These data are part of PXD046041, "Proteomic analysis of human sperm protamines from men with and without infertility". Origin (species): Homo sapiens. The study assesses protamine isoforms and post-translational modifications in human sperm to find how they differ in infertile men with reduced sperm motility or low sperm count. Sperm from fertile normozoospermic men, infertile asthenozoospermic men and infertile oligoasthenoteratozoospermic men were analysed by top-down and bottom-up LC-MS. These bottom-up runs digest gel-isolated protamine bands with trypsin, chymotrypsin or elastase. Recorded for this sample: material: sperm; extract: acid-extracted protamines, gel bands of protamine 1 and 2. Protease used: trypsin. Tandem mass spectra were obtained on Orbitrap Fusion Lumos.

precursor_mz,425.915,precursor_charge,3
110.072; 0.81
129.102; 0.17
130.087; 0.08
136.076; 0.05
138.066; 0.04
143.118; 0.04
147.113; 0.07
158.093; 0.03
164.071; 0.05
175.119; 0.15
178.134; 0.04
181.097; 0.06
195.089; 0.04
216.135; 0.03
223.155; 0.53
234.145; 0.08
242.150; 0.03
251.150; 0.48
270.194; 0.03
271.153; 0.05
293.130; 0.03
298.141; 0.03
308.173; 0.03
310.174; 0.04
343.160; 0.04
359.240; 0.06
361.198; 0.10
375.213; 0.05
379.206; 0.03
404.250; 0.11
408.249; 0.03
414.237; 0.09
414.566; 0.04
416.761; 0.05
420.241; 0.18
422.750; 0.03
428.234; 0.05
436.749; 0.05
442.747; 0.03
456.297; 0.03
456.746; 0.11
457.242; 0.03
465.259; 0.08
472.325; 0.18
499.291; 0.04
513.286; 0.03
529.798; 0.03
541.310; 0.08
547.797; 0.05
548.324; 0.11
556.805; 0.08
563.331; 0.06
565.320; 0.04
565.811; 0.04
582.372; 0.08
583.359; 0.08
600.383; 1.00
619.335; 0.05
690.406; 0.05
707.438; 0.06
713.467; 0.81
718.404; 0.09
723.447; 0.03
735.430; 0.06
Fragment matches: 147.113 (y1 +K), 234.145 (y2 +S), 404.250 (y4 +GL), 270.194 (b2 +RL), 436.749 (b6 2+), 465.259 (b7 2+ +G), 565.320 (b9 2+ +LS), 129.102 (y1-H2O), 130.087 (y1-NH3), 216.135 (y2-H2O), 428.234 (b6-NH3 2+), 456.746 (b7-NH3 2+), 513.286 (b8-NH3 2+), 556.805 (b9-NH3 2+), 420.241 (precursor-NH3 3+)
Assignment: RLRLWM[+15.9949]GLSK
Assignment confidence: very low
Not ruled out: RLRLW[+15.9949]MGLSK (very low)
Positional isomers that this scan does not fully resolve.
Neutral mass: 1274.723 Da